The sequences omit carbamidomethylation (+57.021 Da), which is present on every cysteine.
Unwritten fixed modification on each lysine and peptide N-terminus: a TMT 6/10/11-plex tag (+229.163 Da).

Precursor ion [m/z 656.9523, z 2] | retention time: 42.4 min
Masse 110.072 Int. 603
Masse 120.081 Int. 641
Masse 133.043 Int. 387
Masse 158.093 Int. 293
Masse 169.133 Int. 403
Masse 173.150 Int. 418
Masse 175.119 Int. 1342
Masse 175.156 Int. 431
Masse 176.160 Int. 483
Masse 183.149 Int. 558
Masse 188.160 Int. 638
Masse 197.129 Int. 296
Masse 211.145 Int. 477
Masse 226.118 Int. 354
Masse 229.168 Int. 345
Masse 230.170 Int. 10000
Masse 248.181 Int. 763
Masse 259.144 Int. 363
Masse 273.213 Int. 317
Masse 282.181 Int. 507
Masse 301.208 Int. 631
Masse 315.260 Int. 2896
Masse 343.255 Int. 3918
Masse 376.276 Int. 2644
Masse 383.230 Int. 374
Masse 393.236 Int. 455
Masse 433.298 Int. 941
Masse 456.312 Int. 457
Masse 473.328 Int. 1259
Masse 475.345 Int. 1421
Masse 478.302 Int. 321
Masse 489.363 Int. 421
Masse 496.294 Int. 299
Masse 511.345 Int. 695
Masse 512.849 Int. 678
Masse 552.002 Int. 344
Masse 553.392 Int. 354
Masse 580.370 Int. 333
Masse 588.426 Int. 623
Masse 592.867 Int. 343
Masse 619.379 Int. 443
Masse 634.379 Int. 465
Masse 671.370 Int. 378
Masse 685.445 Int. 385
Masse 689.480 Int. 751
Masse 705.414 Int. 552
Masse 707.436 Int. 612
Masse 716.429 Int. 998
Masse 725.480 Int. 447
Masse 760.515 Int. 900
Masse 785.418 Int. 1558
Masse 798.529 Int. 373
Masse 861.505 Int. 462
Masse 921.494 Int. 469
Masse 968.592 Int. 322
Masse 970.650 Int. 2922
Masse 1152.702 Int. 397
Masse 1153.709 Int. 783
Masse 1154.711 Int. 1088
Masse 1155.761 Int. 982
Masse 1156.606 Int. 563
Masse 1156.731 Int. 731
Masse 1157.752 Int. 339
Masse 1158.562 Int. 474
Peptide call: LPLATIVK, very high
Modifications: only the fixed ones
Monoisotopic mass: 1311.8896 Da
Precursor error: +0.4 ppm
Cleavages seen: 6 of 7
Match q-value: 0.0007
Species: Homo sapiens
Residues whose order the peaks leave open: P2-L3
Ion assignments: 230.17 = cleaved tag | 282.18 = int. PLA | 315.26 = a1 | 343.26 = b1 | 376.28 = y1 | 383.23 = int. PLAT | 475.35 = y2 | 553.39 = b3 | 588.43 = y3 | 689.48 = y4 | 725.48 = b5 | 760.52 = y5 | 970.65 = y7
Probable second peptide in the scan: YLQAVGMFR [z=2] - 175.12 = y1 | 634.38 = b3 | 705.41 = b4 | 861.51 = b6 | 921.49 = y8

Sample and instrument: Material from Homo sapiens was analysed. The sample: run type: fraction series; material: synovial tissue; mixed groups: rheumatoid arthritis pools and osteoarthritis pools; extract: high pH reversed-phase peptide fraction. The protease used was trypsin. The spectra come from Q Exactive, and fragmentation was by HCD.